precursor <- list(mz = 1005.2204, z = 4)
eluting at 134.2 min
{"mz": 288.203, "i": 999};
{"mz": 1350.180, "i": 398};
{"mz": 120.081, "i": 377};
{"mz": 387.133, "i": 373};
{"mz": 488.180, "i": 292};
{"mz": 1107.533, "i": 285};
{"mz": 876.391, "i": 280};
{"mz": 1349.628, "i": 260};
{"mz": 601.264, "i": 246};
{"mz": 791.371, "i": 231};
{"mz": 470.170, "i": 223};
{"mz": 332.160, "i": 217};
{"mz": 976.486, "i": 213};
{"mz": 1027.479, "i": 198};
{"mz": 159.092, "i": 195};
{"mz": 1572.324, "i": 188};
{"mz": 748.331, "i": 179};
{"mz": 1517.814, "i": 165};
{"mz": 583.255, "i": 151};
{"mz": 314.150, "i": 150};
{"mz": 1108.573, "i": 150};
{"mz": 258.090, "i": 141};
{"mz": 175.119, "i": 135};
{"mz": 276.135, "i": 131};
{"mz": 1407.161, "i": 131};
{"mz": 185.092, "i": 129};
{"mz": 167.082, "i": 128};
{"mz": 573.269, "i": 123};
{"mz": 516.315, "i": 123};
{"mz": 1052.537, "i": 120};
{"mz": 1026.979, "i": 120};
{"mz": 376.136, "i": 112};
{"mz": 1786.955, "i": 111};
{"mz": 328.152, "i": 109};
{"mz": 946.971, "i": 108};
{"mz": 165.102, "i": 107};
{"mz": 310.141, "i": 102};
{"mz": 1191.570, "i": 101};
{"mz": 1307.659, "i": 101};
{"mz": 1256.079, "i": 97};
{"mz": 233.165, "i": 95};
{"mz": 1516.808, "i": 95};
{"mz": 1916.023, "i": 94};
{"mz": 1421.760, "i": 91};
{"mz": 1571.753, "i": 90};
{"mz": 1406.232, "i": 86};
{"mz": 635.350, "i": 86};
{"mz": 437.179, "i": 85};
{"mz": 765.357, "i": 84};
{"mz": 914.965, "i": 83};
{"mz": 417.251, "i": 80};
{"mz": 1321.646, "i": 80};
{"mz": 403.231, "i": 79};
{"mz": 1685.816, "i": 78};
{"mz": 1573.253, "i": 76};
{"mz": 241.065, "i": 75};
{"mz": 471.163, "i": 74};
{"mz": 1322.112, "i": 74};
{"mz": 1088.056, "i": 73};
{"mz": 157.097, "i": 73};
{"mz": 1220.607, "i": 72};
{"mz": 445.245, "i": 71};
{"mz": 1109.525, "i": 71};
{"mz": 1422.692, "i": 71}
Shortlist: {"C[Carbamidomethyl]PETLFQPSFIGMESAGIHETTYNSIMK[Carbamidomethyl]C[Carbamidomethyl]DIDIR": 0.90}
Chemical formula: C173H269N45O57S4; Calculated mass: 4016.8417 Da; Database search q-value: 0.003
What each peak is:
mz,ion
288.203,y2
120.081,F immonium
387.133,b3
488.180,b4
1107.533,y8
876.391,b7
1349.628,y23^2
601.264,b5
791.371,y6
470.170,b4-H2O
332.160,internal-PSF
976.486,y7
1027.479,y16^2 13C
748.331,b6
583.255,b5-H2O
314.150,internal-PSF-H2O
258.090,b2
175.119,y1
276.135,internal-FQ
185.092,internal-PS
167.082,internal-PS-H2O
573.269,a5
516.315,y4
1026.979,y16^2
328.152,internal-PET
310.141,internal-PET-H2O
1307.659,y10
1571.753,y27^2
765.357,y19^3
403.231,y3
1685.816,y13
157.097,internal-PS-CO
1220.607,y9
445.245,internal-PSFI

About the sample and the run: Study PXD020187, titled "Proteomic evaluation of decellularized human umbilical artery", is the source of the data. Organism of origin: Homo sapiens. Proteomic characterisation of human umbilical arteries before and after a detergent-based decellularization protocol, to judge preservation of extracellular matrix and cytoskeletal proteins for small diameter vascular grafts. Native (n=5) and decellularized (n=5) arteries were compared by label-free LC-MS/MS. Recorded for this sample: material: umbilical artery; treatment: decellularized (CHAPS then SDS detergent). Cleaved with trypsin. Acquisition details: instrument LTQ, fragmentation HCD.